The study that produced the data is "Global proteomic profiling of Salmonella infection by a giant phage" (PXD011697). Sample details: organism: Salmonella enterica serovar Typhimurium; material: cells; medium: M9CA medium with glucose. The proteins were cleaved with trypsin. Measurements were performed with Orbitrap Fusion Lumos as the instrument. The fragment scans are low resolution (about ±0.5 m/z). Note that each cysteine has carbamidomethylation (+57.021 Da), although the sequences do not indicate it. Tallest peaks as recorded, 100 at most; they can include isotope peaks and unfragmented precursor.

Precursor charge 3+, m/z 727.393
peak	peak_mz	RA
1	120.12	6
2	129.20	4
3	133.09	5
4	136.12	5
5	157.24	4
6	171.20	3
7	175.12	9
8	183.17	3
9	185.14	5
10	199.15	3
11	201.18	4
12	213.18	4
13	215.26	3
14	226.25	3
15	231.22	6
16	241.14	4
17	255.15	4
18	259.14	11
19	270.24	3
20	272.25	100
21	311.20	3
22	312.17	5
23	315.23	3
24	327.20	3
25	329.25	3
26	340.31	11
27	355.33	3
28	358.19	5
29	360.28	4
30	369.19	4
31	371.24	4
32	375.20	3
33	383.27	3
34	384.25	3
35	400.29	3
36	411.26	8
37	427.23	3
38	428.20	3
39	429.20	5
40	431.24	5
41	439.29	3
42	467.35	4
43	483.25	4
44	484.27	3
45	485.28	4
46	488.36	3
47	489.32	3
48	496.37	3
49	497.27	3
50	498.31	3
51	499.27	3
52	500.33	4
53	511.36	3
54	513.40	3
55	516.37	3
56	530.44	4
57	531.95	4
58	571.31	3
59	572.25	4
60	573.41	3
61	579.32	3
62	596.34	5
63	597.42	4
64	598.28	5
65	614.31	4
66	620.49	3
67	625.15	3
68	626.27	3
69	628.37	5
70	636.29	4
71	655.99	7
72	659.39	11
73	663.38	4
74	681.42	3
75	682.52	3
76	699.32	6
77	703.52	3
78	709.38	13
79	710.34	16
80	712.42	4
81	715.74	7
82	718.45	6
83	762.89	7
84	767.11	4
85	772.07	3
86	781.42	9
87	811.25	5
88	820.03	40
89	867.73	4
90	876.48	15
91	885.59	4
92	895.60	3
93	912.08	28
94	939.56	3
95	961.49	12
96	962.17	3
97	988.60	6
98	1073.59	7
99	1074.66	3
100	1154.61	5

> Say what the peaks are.
* 175.12 = y1
* 259.14 = b2
* 358.19 = b3
* 360.28 = y4
* 411.26 = b4-H2O
* 429.20 = b4
* 431.24 = y5
* 659.39 = y7
* 712.42 = y14^2
* 762.89 = y15^2
* 820.03 = y16^2
* 876.48 = y17^2
* 885.59 = y9
* 912.08 = y18^2
* 961.49 = y19^2
* 1154.61 = y12

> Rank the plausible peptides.
EEVAINTLRPGDIIEVAAGGR
How sure: confident, 99%

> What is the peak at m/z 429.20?
Peak m/z 429.20 -> b4: the first 4 residues (EEVA), charge 1+.

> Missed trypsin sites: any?
Zero missed sites.

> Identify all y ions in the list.
y1, y4, y5, y7, y9, y12, y14, y15, y16, y17, y18 and y19.

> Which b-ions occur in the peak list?
b2, b3 and b4.